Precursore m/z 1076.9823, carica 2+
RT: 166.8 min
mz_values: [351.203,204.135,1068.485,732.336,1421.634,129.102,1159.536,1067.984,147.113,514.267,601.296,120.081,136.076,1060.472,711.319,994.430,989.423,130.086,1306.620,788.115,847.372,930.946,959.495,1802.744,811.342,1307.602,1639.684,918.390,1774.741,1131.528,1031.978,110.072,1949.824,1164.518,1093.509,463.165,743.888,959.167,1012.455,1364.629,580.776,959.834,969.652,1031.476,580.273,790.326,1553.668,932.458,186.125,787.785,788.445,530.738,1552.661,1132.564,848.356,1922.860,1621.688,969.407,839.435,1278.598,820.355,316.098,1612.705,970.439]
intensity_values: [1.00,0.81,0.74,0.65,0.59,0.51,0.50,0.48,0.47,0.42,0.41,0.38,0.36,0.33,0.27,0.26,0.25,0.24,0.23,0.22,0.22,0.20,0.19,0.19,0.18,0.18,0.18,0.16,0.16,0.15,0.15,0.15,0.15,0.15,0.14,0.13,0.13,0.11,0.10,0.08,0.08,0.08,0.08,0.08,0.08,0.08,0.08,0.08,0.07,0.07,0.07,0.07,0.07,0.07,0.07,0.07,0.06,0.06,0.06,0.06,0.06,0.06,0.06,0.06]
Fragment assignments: 147.113 -> y1+ +K; 204.135 -> y2+ +G; 351.203 -> y3+ +F; 514.267 -> y4+ +Y; 601.296 -> y5+ +S; 732.336 -> y6+ +M; 847.372 -> y7+ +D; 994.430 -> y8+ +F; 1093.509 -> y9+ +V; 1164.518 -> y10+ +A; 932.458 -> y17++; 1012.455 -> y18++ +C(+57.02); 790.326 -> b6+; 918.390 -> b8+ +GA; 989.423 -> b9+ +A; 1060.472 -> b10+ +A; 530.738 -> b10++; 1159.536 -> b11+ +V; 580.273 -> b11++; 1306.620 -> b12+ +F; 1421.634 -> b13+ +D; 711.319 -> b13++; 1552.661 -> b14+ +M; 1639.684 -> b15+ +S; 820.355 -> b15++; 1802.744 -> b16+ +Y; 1949.824 -> b17+ +F; 129.102 -> y1-H2O+; 130.086 -> y1-NH3+; 186.125 -> y2-H2O+; 1621.688 -> b15-H2O+; 811.342 -> b15-H2O++; 1067.984 -> precursor-H2O++; 1068.485 -> precursor-NH3++; 120.081 -> imm. F; 136.076 -> imm. Y; 580.776 -> b11++ isotope; 1553.668 -> b14+ isotope
Top candidate: EC(+57.02)LAC(+57.02)RGAAAVFDMSYFGK
Match confidence: confident, 98%
Alternatives: nothing close
Monoisotopic mass: 2151.9540 Da; Matched intensity: 80%; Bond coverage: 14 of 18; Order not shown by the fragments: L3-R6, G7-A8

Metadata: The origin of the sample is Homo sapiens. Peptides were generated by digestion with trypsin. Which fragmentation method? HCD.